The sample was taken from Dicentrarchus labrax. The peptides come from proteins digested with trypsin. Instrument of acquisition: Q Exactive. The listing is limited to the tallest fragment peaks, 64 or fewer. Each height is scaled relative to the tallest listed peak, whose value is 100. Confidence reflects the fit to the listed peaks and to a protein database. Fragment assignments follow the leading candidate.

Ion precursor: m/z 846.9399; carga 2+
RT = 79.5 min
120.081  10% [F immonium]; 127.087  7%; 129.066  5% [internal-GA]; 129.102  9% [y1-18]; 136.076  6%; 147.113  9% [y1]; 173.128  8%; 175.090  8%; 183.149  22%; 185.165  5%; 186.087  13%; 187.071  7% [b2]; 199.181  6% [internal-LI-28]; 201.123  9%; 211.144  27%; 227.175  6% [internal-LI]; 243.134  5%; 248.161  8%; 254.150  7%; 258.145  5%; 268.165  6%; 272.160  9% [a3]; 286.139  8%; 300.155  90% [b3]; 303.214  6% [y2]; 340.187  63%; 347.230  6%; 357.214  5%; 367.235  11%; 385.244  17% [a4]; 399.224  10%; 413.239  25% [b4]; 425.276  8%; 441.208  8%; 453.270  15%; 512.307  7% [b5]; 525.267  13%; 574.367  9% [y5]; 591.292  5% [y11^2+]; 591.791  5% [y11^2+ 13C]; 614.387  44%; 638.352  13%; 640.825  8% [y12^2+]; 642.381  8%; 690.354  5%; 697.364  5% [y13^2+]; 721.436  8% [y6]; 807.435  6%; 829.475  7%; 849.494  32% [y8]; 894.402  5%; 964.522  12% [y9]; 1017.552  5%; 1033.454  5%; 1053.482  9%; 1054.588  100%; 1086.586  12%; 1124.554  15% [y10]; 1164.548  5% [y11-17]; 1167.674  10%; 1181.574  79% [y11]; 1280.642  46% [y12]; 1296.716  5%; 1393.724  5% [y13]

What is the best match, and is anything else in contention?
- ADLIVGC[Carbamidomethyl]DGAFSAIRK (0.99)